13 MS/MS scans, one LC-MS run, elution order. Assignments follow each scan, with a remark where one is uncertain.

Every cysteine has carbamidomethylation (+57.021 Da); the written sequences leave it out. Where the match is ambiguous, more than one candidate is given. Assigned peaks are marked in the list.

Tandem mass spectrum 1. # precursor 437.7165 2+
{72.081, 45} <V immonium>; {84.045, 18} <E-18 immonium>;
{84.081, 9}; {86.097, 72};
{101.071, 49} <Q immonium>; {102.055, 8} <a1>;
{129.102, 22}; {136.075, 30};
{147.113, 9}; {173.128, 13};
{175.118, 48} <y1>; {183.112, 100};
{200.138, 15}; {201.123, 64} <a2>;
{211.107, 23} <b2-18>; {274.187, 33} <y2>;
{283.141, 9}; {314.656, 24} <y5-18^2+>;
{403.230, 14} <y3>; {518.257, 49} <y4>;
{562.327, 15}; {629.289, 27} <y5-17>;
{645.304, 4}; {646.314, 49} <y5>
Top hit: EVQDEVR
Conf.: 95%

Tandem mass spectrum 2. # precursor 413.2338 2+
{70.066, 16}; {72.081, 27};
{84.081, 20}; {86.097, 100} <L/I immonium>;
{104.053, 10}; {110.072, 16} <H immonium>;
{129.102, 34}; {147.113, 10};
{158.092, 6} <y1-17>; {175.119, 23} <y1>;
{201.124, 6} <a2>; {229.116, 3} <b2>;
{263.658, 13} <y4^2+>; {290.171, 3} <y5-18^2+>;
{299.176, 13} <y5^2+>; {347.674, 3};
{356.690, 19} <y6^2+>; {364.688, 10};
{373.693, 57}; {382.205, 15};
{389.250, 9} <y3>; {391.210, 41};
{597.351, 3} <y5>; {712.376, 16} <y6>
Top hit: IDAHTLR
Conf.: 90%

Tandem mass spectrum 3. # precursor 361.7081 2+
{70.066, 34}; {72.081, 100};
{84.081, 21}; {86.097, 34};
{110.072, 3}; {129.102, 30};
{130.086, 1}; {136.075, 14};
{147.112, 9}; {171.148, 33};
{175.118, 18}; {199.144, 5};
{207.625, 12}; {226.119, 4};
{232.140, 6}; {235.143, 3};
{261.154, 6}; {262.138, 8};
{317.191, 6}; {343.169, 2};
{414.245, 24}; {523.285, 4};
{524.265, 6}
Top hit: no confident match

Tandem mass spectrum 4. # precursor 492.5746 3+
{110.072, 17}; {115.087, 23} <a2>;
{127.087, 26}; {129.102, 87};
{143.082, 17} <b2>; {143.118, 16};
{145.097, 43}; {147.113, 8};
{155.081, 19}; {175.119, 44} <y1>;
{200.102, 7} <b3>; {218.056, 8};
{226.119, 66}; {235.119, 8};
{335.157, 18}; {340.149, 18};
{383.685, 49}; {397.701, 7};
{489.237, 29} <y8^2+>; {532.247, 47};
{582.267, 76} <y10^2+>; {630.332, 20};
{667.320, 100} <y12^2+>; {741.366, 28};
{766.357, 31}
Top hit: AAGLADTTEEGRER
Conf.: 90%

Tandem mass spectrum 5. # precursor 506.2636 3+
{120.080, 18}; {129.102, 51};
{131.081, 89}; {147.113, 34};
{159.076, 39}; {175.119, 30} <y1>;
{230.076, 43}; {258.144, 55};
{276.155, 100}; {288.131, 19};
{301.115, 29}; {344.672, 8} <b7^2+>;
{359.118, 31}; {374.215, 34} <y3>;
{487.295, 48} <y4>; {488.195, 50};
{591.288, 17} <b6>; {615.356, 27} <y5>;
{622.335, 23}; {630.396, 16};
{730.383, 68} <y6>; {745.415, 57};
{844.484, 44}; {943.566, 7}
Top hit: LPGHGEPVDQLQAR
Conf.: 90%

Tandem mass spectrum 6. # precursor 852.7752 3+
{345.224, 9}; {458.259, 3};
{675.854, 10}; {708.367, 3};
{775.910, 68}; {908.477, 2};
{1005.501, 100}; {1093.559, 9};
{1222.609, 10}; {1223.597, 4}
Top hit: no reliable match

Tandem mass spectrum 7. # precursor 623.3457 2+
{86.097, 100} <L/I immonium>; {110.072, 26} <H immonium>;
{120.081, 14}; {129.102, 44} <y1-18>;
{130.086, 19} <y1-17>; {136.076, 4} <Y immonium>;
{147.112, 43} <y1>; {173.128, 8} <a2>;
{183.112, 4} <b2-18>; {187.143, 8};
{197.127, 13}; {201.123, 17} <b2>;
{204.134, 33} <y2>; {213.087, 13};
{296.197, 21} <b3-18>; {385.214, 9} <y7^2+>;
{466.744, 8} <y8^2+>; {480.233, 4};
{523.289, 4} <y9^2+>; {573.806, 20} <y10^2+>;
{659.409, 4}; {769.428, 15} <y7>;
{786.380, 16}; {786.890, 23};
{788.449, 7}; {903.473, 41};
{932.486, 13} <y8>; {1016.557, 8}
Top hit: VTLYHDVTIGK
Conf.: 95%

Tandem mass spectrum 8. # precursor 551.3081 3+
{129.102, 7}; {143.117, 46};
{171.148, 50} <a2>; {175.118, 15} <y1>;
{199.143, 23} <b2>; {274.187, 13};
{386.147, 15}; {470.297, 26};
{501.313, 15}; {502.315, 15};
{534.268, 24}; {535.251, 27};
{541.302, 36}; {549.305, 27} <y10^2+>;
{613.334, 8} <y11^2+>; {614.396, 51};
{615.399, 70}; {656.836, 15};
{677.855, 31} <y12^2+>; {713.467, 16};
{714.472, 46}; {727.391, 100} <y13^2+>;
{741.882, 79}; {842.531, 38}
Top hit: VVVEQPAGLREEIGR
Conf.: 90%
Probably mixed in: CPQVLINVR, 2+, precursor 549.81. Ions: 274.187 = y2; 386.147 = b3; 501.313 = y4; 614.396 = y5; 713.467 = y6

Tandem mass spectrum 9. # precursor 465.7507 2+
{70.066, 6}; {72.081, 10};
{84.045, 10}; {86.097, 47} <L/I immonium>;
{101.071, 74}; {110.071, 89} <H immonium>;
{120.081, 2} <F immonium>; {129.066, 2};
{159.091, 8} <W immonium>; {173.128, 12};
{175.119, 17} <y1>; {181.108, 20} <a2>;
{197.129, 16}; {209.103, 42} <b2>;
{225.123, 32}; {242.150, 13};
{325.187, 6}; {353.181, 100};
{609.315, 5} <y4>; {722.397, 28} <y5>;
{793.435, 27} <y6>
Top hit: HALTFWR
Conf.: 85%
Other possibilities: none of these (prob. 15%)

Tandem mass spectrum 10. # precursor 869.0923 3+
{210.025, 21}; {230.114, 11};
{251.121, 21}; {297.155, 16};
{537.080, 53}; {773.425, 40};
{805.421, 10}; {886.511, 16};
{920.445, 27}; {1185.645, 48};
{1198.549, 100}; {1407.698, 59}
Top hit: no confident match

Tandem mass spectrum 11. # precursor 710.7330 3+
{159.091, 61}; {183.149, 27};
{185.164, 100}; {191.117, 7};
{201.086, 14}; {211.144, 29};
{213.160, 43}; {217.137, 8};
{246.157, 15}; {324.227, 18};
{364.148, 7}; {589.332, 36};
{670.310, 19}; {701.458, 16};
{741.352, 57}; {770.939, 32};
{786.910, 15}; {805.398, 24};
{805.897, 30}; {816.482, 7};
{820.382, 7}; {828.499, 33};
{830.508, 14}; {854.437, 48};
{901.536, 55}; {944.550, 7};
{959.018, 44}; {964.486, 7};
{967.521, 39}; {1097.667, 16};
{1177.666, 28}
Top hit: unassigned

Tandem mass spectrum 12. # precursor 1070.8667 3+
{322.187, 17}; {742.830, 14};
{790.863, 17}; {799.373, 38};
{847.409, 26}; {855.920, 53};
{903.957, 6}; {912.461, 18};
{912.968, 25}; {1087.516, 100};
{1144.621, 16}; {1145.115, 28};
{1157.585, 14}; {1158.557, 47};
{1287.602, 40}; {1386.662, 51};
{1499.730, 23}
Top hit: unknown

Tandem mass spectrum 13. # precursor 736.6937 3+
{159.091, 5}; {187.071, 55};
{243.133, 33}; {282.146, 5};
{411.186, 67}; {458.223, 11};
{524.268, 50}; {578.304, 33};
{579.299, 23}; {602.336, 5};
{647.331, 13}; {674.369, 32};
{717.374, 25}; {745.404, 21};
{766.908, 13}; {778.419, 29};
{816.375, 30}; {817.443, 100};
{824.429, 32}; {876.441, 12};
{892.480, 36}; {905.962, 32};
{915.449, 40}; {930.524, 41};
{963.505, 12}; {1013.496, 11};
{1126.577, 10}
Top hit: unknown

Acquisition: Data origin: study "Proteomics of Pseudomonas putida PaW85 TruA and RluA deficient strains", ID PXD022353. The sample under study is from Pseudomonas putida KT2440. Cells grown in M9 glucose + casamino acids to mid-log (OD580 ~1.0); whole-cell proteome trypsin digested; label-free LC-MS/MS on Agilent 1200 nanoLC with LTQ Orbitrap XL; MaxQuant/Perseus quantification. Sample details: strain: PaW85 (KT2440 isogenic); material: whole cells; genotype: wild type; medium: M9 glucose + casamino acids; time: mid-log phase. The peptides result from digestion with trypsin. Mass spectrometer: LTQ Orbitrap XL.